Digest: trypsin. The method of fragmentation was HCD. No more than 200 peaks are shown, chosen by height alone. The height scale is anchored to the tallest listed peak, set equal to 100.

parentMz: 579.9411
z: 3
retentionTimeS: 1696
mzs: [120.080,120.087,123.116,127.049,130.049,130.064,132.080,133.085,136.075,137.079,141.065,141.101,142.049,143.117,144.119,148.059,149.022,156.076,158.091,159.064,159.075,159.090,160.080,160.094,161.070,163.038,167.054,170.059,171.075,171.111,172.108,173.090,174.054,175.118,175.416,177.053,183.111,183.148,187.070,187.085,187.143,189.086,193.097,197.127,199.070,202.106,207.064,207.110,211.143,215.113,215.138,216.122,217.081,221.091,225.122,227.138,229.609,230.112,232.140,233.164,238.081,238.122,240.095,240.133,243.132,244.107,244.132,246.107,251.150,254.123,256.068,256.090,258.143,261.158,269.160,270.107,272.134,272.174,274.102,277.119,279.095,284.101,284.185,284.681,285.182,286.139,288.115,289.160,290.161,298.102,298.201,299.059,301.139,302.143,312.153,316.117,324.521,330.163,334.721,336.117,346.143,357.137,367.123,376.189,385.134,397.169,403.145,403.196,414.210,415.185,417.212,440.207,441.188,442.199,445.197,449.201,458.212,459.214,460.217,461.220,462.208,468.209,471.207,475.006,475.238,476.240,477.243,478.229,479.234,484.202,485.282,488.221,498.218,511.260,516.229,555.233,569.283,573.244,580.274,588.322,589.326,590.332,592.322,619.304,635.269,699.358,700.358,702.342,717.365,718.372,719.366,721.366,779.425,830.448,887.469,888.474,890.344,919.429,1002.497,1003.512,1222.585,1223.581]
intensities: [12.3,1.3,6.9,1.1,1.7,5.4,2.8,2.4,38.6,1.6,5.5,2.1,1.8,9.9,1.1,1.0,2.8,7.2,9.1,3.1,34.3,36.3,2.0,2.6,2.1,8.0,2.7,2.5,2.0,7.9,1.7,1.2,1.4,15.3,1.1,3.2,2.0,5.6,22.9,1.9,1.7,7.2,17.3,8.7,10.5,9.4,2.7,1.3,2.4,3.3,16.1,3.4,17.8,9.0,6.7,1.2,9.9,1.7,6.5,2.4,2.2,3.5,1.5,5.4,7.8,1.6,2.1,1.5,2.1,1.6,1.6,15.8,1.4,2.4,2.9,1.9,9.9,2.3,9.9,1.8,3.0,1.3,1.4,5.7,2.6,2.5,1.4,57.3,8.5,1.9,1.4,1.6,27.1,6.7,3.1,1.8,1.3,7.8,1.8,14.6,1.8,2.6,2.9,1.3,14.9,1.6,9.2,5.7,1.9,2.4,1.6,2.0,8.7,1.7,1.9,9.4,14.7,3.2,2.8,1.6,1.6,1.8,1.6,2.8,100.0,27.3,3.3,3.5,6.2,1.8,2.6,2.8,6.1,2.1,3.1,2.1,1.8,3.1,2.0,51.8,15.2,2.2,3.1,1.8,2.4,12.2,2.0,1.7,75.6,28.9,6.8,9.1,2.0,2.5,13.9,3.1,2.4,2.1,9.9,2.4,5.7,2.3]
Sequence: DASELGYDGIEIWGGR (prob. 0.99)
PTMs: none
Monoisotopic mass: 1736.8006 Da
Bonds covered: 14 of 15
What each peak is: imm. Y = 136.075, imm. Y+i = 137.079, int(LG-CO) = 143.117, int(LG-CO)+i = 144.119, y1-NH3 = 158.091, a2 = 159.075, imm. W = 159.090, a2+i = 160.080, imm. W+i = 160.094, int(LG) = 171.111, y1 = 175.118, b2 = 187.070, int(SE-CO) = 189.086, int(GY-CO) = 193.097, int(SE-H2O) = 199.070, y2-NH3 = 215.113, int(EL-CO) = 215.138, int(SE) = 217.081, int(GY) = 221.091, int(EL-H2O) = 225.122, y4-NH3(2+) = 229.609, y4-NH3(2+)+i = 230.112, y2 = 232.140, y4(2+) = 238.122, int(EL) = 243.132, int(WG) = 244.107, a3 = 246.107, b3-H2O = 256.090, int(ASE-H2O) = 270.107, y3-NH3 = 272.134, b3 = 274.102, int(YD) = 279.095, int(DGI) = 286.139, int(ASE) = 288.115, y3 = 289.160, y3+i = 290.161, int(SEL-H2O) = 312.153, int(SEL) = 330.163, int(GYD) = 336.117, b4-H2O = 385.134, b4 = 403.145, int(IWGG) = 414.210, int(LGYD) = 449.201, y4-NH3 = 458.212, y4-NH3+i = 459.214, y4 = 475.238, y4+i = 476.240, y4+2i = 477.243, b5-H2O = 498.218, b5 = 516.229, b6-H2O = 555.233, b6 = 573.244, y5 = 588.322, y5+i = 589.326, y5+2i = 590.332, y6-H2O = 699.358, y6-H2O+i = 700.358, y6 = 717.365, y6+i = 718.372, y7 = 830.448, y8 = 887.469, y8+i = 888.474, b9-H2O = 890.344, y9 = 1002.497, y11 = 1222.585, y11+i = 1223.581